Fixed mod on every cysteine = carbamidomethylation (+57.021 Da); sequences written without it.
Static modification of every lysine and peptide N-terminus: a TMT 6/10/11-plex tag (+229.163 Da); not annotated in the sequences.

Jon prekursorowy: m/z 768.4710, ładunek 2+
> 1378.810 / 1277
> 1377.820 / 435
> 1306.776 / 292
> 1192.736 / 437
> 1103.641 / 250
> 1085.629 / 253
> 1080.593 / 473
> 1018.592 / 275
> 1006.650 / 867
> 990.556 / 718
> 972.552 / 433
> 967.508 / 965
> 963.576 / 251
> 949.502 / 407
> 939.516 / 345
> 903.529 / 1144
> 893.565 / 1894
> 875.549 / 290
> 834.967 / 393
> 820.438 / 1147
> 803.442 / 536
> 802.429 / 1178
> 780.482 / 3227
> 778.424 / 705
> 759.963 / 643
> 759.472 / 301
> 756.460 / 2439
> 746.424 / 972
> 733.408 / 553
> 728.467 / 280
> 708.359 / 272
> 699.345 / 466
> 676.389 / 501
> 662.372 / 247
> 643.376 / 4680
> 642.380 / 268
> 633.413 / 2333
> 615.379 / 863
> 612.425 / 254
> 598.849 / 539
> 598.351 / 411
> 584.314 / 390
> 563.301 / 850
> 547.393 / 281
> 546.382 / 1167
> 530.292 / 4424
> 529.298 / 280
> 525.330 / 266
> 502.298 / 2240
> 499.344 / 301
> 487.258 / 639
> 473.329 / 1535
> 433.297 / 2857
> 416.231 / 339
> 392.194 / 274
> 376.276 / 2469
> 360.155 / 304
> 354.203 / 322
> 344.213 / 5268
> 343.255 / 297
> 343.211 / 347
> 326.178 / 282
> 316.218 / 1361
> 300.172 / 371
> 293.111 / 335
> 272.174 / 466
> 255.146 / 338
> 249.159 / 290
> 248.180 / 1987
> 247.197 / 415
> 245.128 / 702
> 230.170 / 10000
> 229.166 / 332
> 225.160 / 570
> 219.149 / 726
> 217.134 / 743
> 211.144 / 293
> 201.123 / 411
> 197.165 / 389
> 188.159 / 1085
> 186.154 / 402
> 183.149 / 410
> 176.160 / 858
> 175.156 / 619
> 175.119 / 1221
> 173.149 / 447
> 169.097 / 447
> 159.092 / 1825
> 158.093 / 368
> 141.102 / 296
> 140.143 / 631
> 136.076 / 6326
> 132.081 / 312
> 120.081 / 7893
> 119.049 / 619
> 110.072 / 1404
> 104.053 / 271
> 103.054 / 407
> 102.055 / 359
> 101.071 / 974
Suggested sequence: NWLIFSLGK
Conf.: 99%
Not ruled out: n/a
Modifications: only the fixed ones
Monoisotopic mass: 1534.9277 Da
Intensity explained: 58%
Bond coverage: 8 of 8
Observed mass: 1534.927 Da
Residues the ladder does not order: none
Fragment matches:
  230.170 tag ion
  120.081 imm. F
  344.213 b1
  643.376 b3
  530.292 b2
  780.482 y5
  433.297 y2
  376.276 y1
  756.460 b4
  633.413 y4
  502.298 a2
  893.565 y6
  159.092 imm. W
  316.218 a1
  546.382 y3
  903.529 b5
  1006.650 y7
  615.379 a3
  990.556 b6
  759.963 p-NH3^2
  272.174 internal WL-CO
  1192.736 y8
  972.552 b6-H2O
  201.123 internal SL
  300.172 internal WL
  759.472 p-H2O^2
  875.549 y6-H2O
  728.467 a4
  1085.629 b7-H2O
  1103.641 b7

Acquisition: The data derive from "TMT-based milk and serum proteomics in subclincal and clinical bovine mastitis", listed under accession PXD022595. Taxon: Bos taurus. Sample details: material: serum. Digestion was done with trypsin. Spectra from Q Exactive.